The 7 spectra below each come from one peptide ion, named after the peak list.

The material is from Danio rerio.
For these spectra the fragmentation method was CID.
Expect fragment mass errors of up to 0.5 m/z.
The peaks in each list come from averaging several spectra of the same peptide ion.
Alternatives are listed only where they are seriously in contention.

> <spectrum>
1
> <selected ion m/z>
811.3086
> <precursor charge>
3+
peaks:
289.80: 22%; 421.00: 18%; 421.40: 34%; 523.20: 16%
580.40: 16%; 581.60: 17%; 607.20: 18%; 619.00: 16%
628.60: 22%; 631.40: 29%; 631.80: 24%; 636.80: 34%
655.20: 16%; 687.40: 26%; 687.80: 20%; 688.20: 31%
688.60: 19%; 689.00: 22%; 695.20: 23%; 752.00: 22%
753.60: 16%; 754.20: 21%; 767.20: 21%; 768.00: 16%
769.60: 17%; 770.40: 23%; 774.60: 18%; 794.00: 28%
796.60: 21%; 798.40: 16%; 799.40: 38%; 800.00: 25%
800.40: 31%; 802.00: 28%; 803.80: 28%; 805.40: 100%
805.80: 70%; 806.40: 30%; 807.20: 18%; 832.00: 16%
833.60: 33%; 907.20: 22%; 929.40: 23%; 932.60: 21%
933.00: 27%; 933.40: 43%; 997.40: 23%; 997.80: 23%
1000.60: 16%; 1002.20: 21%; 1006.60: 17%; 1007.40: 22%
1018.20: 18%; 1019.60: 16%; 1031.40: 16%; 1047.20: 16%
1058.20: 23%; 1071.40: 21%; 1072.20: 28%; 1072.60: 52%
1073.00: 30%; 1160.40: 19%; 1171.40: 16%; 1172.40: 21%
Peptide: DNFGGQM[Oxidation]YELTDDC[Carbamidomethyl]DSFMDR, 0.99
Matched intensity: 29%
Backbone bonds with an ion: 11 of 19
Order not fixed by the main ion series: D1-M7, D19-R20
Interpreted peaks:
- y3, 421.40
- y10²⁺, 631.40
- b11²⁺, 636.80
- y5, 655.20
- y11²⁺, 688.20
- b13²⁺, 752.00
- y6, 770.40
- precursor-H2O³⁺, 805.40
- b14²⁺, 832.00
- y13²⁺, 833.60
- b8, 929.40
- b16²⁺, 933.00
- b17²⁺, 1006.60
- b18²⁺, 1072.20
- y9, 1160.40
- b10, 1171.40

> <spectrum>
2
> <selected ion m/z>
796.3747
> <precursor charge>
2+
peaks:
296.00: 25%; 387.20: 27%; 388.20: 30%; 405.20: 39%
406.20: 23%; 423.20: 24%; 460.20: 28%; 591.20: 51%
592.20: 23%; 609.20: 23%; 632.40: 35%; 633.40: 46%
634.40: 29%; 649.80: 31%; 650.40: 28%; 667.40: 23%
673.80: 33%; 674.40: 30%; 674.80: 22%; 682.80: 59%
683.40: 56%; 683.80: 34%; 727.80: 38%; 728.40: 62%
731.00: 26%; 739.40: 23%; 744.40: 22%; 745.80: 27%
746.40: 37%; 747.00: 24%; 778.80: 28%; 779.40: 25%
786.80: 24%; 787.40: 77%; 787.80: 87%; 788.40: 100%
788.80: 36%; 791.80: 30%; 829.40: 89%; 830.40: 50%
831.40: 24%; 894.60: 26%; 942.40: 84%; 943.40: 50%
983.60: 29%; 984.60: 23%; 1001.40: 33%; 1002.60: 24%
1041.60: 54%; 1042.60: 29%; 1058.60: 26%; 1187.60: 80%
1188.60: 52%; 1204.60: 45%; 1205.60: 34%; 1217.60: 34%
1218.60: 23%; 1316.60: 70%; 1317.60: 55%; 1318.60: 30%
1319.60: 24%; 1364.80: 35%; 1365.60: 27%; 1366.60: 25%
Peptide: NIC[Carbamidomethyl]YVITHGEEKE, 0.99
Matched intensity: 51%
Backbone bonds with an ion: 11 of 12
Order not fixed by the main ion series: K12-E13
Interpreted peaks:
- y3-H2O, 387.20
- b3, 388.20
- y3, 405.20
- y5, 591.20
- y5 M+1, 592.20
- b5-H2O, 632.40
- b5, 650.40
- y11²⁺, 682.80
- y6, 728.40
- y12²⁺, 739.40
- precursor-H2O²⁺, 787.40
- y7, 829.40
- y7 M+1, 830.40
- y8, 942.40
- y8 M+1, 943.40
- b8, 1001.40
- b8 M+1, 1002.60
- y9, 1041.60
- y9 M+1, 1042.60
- b9, 1058.60
- b10, 1187.60
- b10 M+1, 1188.60
- y10, 1204.60
- y10 M+1, 1205.60
- b11, 1316.60
- b11 M+1, 1317.60
- y11, 1364.80

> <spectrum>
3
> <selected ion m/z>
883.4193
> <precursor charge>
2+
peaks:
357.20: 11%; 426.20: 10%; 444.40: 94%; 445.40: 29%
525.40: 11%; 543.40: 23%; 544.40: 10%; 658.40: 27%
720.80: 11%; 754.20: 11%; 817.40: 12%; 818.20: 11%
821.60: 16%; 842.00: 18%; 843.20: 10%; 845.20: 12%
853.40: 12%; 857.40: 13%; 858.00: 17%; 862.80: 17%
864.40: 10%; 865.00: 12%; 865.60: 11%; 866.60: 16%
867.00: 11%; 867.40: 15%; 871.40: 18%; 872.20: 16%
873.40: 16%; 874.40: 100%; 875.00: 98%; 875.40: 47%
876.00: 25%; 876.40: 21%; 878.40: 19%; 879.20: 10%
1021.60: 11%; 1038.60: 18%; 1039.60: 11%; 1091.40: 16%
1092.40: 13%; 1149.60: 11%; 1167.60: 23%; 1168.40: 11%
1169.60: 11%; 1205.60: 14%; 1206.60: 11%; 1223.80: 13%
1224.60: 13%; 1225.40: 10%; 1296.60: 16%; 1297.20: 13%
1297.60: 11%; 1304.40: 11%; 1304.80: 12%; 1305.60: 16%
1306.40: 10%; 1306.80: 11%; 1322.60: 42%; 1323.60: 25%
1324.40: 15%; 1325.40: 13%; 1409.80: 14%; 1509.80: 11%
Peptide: QEVLEEC[Carbamidomethyl]GYDVPVTK, 0.99
Matched intensity: 50%
Backbone bonds with an ion: 9 of 14
Order not fixed by the main ion series: Q1-V3, P12-K15
Interpreted peaks:
- b3, 357.20
- y4, 444.40
- y4 M+1, 445.40
- y5-H2O, 525.40
- y5, 543.40
- y5 M+1, 544.40
- y6, 658.40
- y7, 821.60
- b7-NH3, 871.40
- precursor-H2O²⁺, 874.40
- y8, 878.40
- y9, 1038.60
- y9 M+1, 1039.60
- b9-NH3, 1091.40
- b9-NH3 M+1, 1092.40
- y10-H2O, 1149.60
- y10, 1167.60
- y10 M+1, 1168.40
- b10-H2O, 1205.60
- b10-H2O M+1, 1206.60
- y11, 1296.60
- b11-NH3, 1305.60
- b11-NH3 M+1, 1306.40
- b11, 1322.60
- b11 M+1, 1323.60
- y12, 1409.80

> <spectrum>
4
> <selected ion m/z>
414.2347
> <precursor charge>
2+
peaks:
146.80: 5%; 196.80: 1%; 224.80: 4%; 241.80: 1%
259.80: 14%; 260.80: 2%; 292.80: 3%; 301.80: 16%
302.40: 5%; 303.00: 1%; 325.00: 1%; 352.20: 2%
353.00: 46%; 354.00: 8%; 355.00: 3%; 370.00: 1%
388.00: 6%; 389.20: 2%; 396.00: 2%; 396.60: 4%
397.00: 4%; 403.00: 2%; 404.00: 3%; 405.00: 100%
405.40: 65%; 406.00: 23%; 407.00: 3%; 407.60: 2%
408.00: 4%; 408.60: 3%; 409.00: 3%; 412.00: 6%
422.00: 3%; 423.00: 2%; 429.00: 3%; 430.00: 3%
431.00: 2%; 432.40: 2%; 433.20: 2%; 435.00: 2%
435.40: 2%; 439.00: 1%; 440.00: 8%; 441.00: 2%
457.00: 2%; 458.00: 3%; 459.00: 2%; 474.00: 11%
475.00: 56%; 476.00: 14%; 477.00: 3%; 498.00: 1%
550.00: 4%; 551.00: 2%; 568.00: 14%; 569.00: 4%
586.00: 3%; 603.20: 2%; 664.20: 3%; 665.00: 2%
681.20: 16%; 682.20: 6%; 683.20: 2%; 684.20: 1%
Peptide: E[Glu->pyro-Glu]LQSQIK, 0.90
Matched intensity: 63%
Backbone bonds with an ion: 5 of 6
Order not fixed by the main ion series: E1-L2
Interpreted peaks:
- y1, 146.80
- b2, 224.80
- y2, 259.80
- y5²⁺, 301.80
- b3, 353.00
- b3 M+1, 354.00
- y3, 388.00
- precursor-H2O²⁺, 405.00
- b4-H2O, 422.00
- b4, 440.00
- b4 M+1, 441.00
- y4-H2O, 457.00
- y4-NH3, 458.00
- y4, 475.00
- y4 M+1, 476.00
- b5-H2O, 550.00
- b5, 568.00
- b5 M+1, 569.00
- b6, 681.20
- b6 M+1, 682.20

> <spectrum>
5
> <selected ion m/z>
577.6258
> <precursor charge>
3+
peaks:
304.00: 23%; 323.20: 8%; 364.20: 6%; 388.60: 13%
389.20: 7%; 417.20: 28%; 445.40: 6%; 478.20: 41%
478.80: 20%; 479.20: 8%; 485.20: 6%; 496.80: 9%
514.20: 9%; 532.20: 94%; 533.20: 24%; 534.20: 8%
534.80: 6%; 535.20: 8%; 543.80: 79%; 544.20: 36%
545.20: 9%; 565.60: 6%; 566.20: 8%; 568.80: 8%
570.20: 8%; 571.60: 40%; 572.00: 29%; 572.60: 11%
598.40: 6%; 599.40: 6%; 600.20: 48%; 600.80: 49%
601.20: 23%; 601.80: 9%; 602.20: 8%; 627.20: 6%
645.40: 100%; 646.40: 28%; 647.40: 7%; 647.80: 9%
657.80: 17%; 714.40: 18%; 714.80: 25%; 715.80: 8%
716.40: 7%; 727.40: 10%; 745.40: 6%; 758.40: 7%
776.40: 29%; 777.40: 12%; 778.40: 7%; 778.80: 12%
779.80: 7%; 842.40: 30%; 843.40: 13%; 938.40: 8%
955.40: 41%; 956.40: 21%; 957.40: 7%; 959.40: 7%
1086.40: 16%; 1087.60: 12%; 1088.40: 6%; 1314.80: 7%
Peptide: LQNEIEDLMLDLER, 0.99
Matched intensity: 71%
Backbone bonds with an ion: 11 of 13
Order not fixed by the main ion series: L1-Q2, N3-E4
Interpreted peaks:
- y2, 304.00
- y5²⁺, 323.20
- y6²⁺, 388.60
- y3, 417.20
- y7²⁺, 445.40
- b8²⁺, 478.20
- b4, 485.20
- y4-H2O, 514.20
- y4, 532.20
- y4 M+1, 533.20
- b9-H2O²⁺, 534.80
- b9²⁺, 543.80
- a5, 570.20
- precursor-H2O³⁺, 571.60
- b5, 598.40
- b10²⁺, 600.80
- y5-H2O, 627.20
- y5, 645.40
- y5 M+1, 646.40
- b11²⁺, 657.80
- b12²⁺, 714.80
- b6, 727.40
- y12²⁺, 745.40
- y6-H2O, 758.40
- y6, 776.40
- y6 M+1, 777.40
- b13²⁺, 778.80
- b7, 842.40
- b7 M+1, 843.40
- b8-NH3, 938.40
- b8, 955.40
- b8 M+1, 956.40
- b9, 1086.40
- b9 M+1, 1087.60
- b11, 1314.80

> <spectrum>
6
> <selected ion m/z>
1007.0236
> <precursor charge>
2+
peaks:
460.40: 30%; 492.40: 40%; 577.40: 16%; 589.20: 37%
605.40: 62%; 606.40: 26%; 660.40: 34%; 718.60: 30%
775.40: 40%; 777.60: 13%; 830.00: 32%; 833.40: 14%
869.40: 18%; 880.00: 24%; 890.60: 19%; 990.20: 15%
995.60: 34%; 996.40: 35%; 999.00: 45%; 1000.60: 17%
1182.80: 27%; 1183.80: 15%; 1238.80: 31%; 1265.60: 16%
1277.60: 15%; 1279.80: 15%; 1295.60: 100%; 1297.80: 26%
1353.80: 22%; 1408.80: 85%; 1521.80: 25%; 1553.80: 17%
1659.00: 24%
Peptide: AAIVHLINYQDDAELATR, 0.99
Matched intensity: 80%
Backbone bonds with an ion: 10 of 17
Order not fixed by the main ion series: A1-V4, N8-Y9, L15-R18
Interpreted peaks:
- y4, 460.40
- b5, 492.40
- a6, 577.40
- y5, 589.20
- b6, 605.40
- b6 M+1, 606.40
- y6, 660.40
- b7, 718.60
- y7, 775.40
- b14²⁺, 777.60
- y14²⁺, 830.00
- y8, 890.60
- b9, 995.60
- precursor-NH3²⁺, 999.00
- y9-H2O, 1000.60
- b11, 1238.80
- y11-H2O, 1277.60
- y11, 1295.60
- b12, 1353.80
- y12, 1408.80
- y13, 1521.80
- b14, 1553.80
- y14, 1659.00

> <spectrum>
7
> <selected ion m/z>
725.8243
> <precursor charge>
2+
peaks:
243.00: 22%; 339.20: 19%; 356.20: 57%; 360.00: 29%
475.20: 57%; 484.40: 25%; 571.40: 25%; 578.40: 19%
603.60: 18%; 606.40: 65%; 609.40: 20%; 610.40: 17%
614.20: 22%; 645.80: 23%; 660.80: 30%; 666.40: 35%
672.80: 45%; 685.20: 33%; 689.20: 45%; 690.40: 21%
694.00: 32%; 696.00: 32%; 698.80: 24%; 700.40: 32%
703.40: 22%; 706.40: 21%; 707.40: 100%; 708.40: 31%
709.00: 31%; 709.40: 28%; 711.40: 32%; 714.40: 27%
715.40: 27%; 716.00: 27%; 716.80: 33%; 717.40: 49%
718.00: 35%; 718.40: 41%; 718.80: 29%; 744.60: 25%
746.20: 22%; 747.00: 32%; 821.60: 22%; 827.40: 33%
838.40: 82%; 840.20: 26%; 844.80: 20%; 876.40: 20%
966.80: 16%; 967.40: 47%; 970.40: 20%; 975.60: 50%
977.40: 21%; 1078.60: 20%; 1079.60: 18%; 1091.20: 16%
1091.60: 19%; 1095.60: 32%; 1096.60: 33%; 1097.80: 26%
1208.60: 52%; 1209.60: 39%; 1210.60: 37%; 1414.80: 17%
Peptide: NQIQEMTMDNAR, 0.99
Matched intensity: 34%
Backbone bonds with an ion: 8 of 11
Order not fixed by the main ion series: N1-Q2, N10-R12
Interpreted peaks:
- b3-NH3, 339.20
- b3, 356.20
- y4, 475.20
- b4 or y8²⁺, 484.40
- y5, 606.40
- y6, 707.40
- y6 M+1, 708.40
- precursor-H2O²⁺, 716.80
- b7-H2O, 827.40
- y7, 838.40
- y8, 967.40
- b9, 1091.60
- y9, 1095.60
- y10, 1208.60
- y10 M+1, 1209.60